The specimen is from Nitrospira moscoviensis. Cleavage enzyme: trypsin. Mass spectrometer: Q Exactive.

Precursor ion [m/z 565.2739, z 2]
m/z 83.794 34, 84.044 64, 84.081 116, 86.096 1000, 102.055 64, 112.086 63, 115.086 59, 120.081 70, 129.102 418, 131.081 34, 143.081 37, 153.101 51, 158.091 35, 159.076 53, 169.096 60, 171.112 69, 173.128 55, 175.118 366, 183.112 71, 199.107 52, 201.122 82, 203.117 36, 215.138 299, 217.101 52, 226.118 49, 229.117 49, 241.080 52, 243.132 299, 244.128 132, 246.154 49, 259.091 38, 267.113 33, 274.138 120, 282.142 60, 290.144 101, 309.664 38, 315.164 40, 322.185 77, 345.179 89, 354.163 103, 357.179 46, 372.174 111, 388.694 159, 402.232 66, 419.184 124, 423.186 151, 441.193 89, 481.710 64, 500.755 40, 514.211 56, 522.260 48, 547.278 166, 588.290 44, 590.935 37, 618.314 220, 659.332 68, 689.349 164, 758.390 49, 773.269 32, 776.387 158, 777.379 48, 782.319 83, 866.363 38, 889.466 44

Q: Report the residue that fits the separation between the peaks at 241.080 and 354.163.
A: The match is leucine or isoleucine (L/I): gap 113.083, residue mass 113.084.

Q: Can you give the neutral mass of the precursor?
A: Subtract 1.00728 from the m/z and multiply the result by 2: 1128.533 Da.

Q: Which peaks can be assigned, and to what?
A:
175.118  y(1) +R
290.144  y(2) +D
419.184  y(3) +E
547.278  y(4) +K
618.314  y(5) +A
309.664  y(5)^2+
689.349  y(6) +A
345.179  y(6)^2+
776.387  y(7) +S
388.694  y(7)^2+
889.466  y(8) +L
241.080  b(2) +(-17.03)-QE
354.163  b(3) +L
441.193  b(4) +S
158.091  y(1)-NH3
500.755  y(9)-H2O^2+
423.186  b(4)-H2O
84.044  a(1)
115.086  AA-CO internal
131.081  SA-CO internal
143.081  AA internal
159.076  SA internal
173.128  LS-CO internal
183.112  LS-H2O internal
201.122  LS internal
215.138  EL-CO internal
243.132  EL internal
84.081  imm. K-NH3
86.096  imm. L/I
102.055  imm. E
112.086  imm. R-NH3

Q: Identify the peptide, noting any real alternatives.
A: (-17.03)-QELSAAKEDR
Confidence in the match: firm, 99%

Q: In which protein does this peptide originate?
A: Uncharacterized protein (NITMOv2_2068, A0A0K2GC11), residues 233 to 242.